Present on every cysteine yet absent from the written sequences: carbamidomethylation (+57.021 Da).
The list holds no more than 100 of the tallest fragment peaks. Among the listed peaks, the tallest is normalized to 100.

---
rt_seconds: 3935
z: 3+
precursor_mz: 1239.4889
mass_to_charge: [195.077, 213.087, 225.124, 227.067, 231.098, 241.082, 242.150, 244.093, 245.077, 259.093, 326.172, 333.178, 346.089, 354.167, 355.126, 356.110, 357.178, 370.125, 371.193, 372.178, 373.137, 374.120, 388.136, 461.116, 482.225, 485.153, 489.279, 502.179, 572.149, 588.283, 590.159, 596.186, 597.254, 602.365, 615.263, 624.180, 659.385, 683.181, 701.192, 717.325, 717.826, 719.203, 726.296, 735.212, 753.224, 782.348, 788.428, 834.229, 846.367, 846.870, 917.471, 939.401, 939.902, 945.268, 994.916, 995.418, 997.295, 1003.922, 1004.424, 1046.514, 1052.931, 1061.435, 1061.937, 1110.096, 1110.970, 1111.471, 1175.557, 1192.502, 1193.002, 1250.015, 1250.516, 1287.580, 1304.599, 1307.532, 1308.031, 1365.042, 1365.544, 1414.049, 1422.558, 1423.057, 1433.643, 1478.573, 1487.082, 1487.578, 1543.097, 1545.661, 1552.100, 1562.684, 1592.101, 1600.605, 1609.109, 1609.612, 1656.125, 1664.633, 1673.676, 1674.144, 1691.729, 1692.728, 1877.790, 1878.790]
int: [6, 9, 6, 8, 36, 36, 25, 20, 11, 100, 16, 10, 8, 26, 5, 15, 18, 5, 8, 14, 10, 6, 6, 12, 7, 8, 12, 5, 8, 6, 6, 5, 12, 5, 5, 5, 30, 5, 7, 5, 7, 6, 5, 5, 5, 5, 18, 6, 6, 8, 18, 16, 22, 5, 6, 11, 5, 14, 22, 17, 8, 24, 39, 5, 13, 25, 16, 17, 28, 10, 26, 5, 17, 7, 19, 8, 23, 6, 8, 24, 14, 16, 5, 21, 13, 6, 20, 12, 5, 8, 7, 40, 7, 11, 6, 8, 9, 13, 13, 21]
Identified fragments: y(3) 333.178 | y(4) 489.279 | y(5) 602.365 | y(6) 659.385 | y(7) 788.428 | y(8) 917.471 | y(9) 1046.514 | y(10) 1175.557 | y(10)++ 588.283 | y(11) 1304.599 | y(12) 1433.643 | y(12)++ 717.325 | y(13) 1562.684 | y(14) 1691.729 | y(14)++ 846.367 | y(16) 1877.790 | y(16)++ 939.401 | y(17)++ 1003.922 | y(18)++ 1061.435 | y(19)++ 1110.970 | y(20)++ 1192.502 | y(21)++ 1250.015 | y(22)++ 1307.532 | y(23)++ 1365.042 | y(24)++ 1422.558 | y(25)++ 1487.082 | y(27)++ 1609.109 | b(2) 259.093 | b(3) 372.178 | b(5) 615.263 | y(11)-NH3 1287.580 | y(13)-NH3 1545.661 | y(17)-H2O++ 994.916 | y(17)-NH3++ 995.418 | y(18)-NH3++ 1052.931 | y(24)-NH3++ 1414.049 | y(25)-NH3++ 1478.573 | y(26)-NH3++ 1543.097 | y(27)-NH3++ 1600.605 | y(28)-NH3++ 1664.633 | b(2)-H2O 241.082 | b(3)-H2O 354.167 | b(4)-H2O 482.225 | b(5)-H2O 597.254 | b(6)-H2O 726.296 | a(2) 231.098 | internal-DE-H2O 227.067 | internal-IQ 242.150 | internal-QD 244.093 | internal-DE 245.077 | internal-DDD 346.089 | internal-QDE-H2O 355.126 | internal-DEE-H2O 356.110 | internal-IQD 357.178 | internal-EEE-H2O 370.125 | internal-EIQ 371.193 | internal-QDE 373.137 | internal-DEE 374.120 | internal-EEE 388.136 | internal-DDDD 461.116 | internal-QDEE 502.179 | y(12)++ isotope 717.826 | y(14)++ isotope 846.870 | y(16)++ isotope 939.902 | y(17)++ isotope 1004.424 | y(18)++ isotope 1061.937 | y(19)++ isotope 1111.471 | y(20)++ isotope 1193.002 | y(21)++ isotope 1250.516 | y(22)++ isotope 1308.031 | y(23)++ isotope 1365.544 | y(24)++ isotope 1423.057 | y(14) isotope 1692.728 | y(16) isotope 1878.790
Best match: EEIQDEEDDDDYVDEGEEEEEEEEEGLRGEK (confident)
PTMs: none | Molecular formula: C148H218N36O76 | Calculated mass: 3715.4300 Da | Matched intensity: 83% | Cleavages seen: 26 of 30 | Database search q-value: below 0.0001

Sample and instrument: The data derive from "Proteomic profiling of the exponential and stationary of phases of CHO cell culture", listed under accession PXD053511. The sample under study is from Cricetulus griseus. Proteins were digested with trypsin. Spectra from Orbitrap Eclipse, fragmentation method HCD.